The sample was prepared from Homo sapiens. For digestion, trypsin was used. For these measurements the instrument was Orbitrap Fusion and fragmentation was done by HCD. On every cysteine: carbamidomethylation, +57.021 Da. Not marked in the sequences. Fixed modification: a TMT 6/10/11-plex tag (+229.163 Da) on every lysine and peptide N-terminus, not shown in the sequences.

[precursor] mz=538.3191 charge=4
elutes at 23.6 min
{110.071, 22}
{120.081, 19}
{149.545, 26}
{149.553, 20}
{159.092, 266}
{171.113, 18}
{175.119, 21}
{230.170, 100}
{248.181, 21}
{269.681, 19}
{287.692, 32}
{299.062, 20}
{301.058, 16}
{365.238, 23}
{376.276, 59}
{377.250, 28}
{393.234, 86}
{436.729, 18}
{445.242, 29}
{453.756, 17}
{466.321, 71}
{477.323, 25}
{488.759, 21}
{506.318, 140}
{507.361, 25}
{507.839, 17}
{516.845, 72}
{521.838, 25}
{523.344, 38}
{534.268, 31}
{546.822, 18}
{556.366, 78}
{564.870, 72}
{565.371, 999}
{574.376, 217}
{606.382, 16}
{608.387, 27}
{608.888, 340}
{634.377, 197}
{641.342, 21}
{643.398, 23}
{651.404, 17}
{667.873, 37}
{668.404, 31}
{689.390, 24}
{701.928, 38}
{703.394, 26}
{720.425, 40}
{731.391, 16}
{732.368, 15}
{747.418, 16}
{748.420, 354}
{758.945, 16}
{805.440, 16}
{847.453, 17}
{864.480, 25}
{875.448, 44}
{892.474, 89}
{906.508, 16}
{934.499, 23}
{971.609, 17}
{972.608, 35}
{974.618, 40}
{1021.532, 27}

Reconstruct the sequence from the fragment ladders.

The neutral mass of the precursor (m/z 538.3191, 4+) is 2149.247 Da.

y ions in order from the C-terminus, measured from water plus a proton (19.018):
y1 376.276: +357.258 = K(+229.16)
y2 477.323: +101.047 = T
y3 574.376: +97.053 = P
How far from the last y ion to MH+? 1575.88 = unidentified residues

b series (read from the N-terminus; start 1.007, a proton):
b1 393.234: +392.227 = Y with the terminal +229.16
b2 506.318: +113.084 = L/I
b3 634.377: +128.059 = Q
b4 748.420: +114.043 = N
b5 934.499: +186.079 = W
b6 1021.532: +87.033 = S

The complement of y 574.376 lies 555.35 from b 1021.532: unidentified residues

Together the steps give YLQNWS[gap 555.35]PTK, with each open stretch written as its mass. Mass does not tell L from I, so L stands for either.

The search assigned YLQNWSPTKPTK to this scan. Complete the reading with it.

PTK[TMT6plex] weighs 555.358, for the gap of 555.35.
Calculated mass 2149.250 Da; observed 2149.247 Da.

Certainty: 0.99
Peak annotations: immonium W 159.092; cleaved tag 230.170; y3^2 287.692; a1 365.238; y1 376.276; y6^3 377.250; b1 393.234; y4^2 466.321; y2 477.323; b2 506.318; y5-H2O^2 507.839; y5^2 516.845; y3-H2O 556.366; y6^2 565.371; y3 574.376; a3 606.382; y7^2 608.888; b3 634.377; internal SPTK 643.398; y8^2 701.928; a4 720.425; b4-NH3 731.391; b4 748.420; y9^2 758.945; a5 906.508; b5 934.499; b6 1021.532